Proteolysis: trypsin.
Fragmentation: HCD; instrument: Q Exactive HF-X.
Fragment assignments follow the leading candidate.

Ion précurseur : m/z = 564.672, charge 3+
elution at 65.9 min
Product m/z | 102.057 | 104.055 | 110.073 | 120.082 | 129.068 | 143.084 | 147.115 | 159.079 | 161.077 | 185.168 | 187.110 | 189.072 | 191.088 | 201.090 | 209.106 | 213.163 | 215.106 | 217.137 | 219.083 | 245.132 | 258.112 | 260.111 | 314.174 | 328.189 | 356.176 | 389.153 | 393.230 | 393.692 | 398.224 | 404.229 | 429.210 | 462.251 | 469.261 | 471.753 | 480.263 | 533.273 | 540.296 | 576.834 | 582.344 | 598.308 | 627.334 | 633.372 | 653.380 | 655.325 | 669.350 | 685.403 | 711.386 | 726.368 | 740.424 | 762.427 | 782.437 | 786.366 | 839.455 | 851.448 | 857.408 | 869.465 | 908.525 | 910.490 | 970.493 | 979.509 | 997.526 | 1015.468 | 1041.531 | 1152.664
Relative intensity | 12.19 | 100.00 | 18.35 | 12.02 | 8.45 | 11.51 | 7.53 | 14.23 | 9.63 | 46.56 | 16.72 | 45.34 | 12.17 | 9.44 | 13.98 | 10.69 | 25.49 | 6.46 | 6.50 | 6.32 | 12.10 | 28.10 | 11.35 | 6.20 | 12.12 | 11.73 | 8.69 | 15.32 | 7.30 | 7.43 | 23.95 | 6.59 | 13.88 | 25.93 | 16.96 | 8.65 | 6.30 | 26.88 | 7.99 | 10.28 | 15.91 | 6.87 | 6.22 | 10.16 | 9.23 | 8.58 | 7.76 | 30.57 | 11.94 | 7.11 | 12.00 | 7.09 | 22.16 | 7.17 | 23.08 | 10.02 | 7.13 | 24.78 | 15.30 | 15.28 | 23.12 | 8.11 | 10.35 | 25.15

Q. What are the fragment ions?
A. 147.115 [y1 +K], 398.224 [y6^2], 908.525 [y7 +L], 1152.664 [y9 +PF], 576.834 [y9^2], 633.372 [y10^2 +L], 740.424 [y12^2 +DV], 213.163 [b2 +IV], 328.189 [b3 +D], 185.168 [a2], 102.057 [imm. E], 120.082 [imm. F]

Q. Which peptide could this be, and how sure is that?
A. IVDVLPFLEKFPFK
Confidence: almost certain
Competing matches: none found

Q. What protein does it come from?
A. GNAT family N-acetyltransferase (CNY62_07445, A0A1D2L1U7, Brochothrix thermosphacta), residues 297 to 310 (other genes whose proteins hold it: 1).

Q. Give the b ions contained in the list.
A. b2 and b3.

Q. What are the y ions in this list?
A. y1, y6, y7, y9, y10 and y12.